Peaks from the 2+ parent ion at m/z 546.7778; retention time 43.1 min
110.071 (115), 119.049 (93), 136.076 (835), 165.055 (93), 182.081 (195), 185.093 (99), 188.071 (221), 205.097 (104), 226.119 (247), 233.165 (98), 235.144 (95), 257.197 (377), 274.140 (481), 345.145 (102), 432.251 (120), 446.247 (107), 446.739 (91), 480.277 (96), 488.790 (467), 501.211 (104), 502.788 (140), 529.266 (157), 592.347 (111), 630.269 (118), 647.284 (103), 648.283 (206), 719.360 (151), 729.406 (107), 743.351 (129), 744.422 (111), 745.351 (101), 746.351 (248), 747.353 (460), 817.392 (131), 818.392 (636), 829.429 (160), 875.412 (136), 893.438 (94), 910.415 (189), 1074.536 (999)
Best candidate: EAYHFINKA
Estimated confidence: 99%
Alternatives: none close
Precursor error: +1.0 ppm
Intensity explained: 23%
Protein match: Protein phosphatase Slingshot homolog 1 (SSH1, Q8WYL5)
Residues: 374-382
Measured neutral mass: 1091.541 Da
Fragment annotation: immonium Y (136.076); b5 (648.283); b7 (875.412); b6-H2O (743.351); b5-H2O (630.269); immonium H (110.071); y5 (592.347); y6 (729.406); b4 (501.211); y7^2 (446.739)

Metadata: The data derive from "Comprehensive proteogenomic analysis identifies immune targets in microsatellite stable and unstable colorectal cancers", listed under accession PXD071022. The sample was prepared from Homo sapiens. Sample conditions: material: primary tumor tissue (colon); clinical group: colorectal adenocarcinoma; extract: HLA class I peptides (W6/32 immunoprecipitation). There was no protease digestion in this experiment. Mass spectrometer used: Orbitrap Ascend.